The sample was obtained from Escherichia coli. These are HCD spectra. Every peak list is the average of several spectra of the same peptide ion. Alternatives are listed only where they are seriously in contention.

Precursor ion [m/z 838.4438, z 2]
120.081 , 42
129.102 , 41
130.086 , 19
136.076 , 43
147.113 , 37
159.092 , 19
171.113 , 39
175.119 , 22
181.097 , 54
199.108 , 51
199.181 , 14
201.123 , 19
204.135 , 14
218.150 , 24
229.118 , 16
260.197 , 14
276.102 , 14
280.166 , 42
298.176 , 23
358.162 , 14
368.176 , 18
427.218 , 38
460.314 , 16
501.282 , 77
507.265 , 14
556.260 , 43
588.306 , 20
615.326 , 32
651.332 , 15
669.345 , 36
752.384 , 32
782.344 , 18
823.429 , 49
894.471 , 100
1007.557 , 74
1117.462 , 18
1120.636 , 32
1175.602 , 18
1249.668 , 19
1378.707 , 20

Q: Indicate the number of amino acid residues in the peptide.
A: It has 15 residues.

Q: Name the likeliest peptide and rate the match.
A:
#1 PTVEELLAAHNPWAK (prob. 99%)

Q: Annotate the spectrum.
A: 147.113 -> y1; 218.150 -> y2; 501.282 -> y4; 615.326 -> y5; 752.384 -> y6; 823.429 -> y7; 1120.636 -> y10; 1249.668 -> y11; 1378.707 -> y12; 199.108 -> b2; 298.176 -> b3; 427.218 -> b4; 556.260 -> b5; 669.345 -> b6; 1175.602 -> b11; 588.306 -> b11^2; 129.102 -> y1-H2O; 130.086 -> y1-NH3; 201.123 -> y2-NH3; 181.097 -> b2-H2O; 280.166 -> b3-H2O; 651.332 -> b6-H2O; 171.113 -> a2; 229.118 -> VE internal; 358.162 -> VEE internal; 159.092 -> immonium W

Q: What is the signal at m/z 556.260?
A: The peak at m/z 556.260 comes from b5, that is, the first 5 residues (PTVEE), charge 1+.